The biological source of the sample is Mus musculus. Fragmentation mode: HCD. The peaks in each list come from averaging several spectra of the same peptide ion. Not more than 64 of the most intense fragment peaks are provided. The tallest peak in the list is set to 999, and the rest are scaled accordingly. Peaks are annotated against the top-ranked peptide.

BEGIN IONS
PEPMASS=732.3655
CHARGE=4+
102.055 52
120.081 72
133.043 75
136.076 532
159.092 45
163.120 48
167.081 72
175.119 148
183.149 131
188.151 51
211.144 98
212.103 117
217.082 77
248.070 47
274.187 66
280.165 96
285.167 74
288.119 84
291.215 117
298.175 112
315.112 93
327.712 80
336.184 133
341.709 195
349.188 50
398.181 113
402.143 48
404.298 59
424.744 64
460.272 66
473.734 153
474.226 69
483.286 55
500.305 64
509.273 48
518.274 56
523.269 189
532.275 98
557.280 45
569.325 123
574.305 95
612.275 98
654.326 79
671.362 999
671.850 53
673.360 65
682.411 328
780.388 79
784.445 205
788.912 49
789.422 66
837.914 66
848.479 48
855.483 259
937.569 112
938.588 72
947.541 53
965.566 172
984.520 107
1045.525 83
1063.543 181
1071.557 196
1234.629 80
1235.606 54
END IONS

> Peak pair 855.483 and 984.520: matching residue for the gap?
The difference is 129.037, which corresponds to glutamate (E), residue mass 129.043.

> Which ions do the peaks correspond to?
[(102.055, "imm E"), (133.043, "imm C(cam)"), (136.076, "imm Y"), (159.092, "imm W"), (175.119, "y1"), (183.149, "int(LP-CO)"), (211.144, "int(LP)"), (212.103, "int(PN)"), (217.082, "int(SE)"), (248.070, "int(SC[+57.0215])"), (274.187, "y2"), (280.165, "int(LPS-H2O)"), (285.167, "b4-H3PO4^2"), (288.119, "int(SEA)"), (298.175, "int(LPS)"), (336.184, "y5^2"), (341.709, "b5-H3PO4^2"), (398.181, "int(PNW)"), (473.734, "b7-H2O^2"), (474.226, "b7-NH3^2"), (500.305, "b3"), (523.269, "b8-H2O^2"), (532.275, "b8^2"), (557.280, "y4-NH3"), (569.325, "b4-H3PO4"), (574.305, "y4"), (671.362, "y5"), (671.850, "b11-H2O^2"), (682.411, "b5-H3PO4"), (780.388, "b5"), (784.445, "y6"), (837.914, "b14-H2O^2"), (855.483, "y7"), (965.566, "b8-H3PO4"), (984.520, "y8"), (1045.525, "b8-H2O"), (1063.543, "b8"), (1071.557, "y9"), (1234.629, "y10")]

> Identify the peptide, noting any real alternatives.
[+144.1021]-RAQS[+79.9663]LPSVPLSC[+57.0215]ATYSEALPNWVR, near certain, 99%

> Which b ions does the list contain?
b3, b5 and b8.

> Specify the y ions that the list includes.
y1, y2, y4, y5, y6, y7, y8, y9 and y10.

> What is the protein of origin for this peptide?
Patatin-like phospholipase domain-containing protein 2 (Pnpla2, Q8BJ56), residues 403 to 426.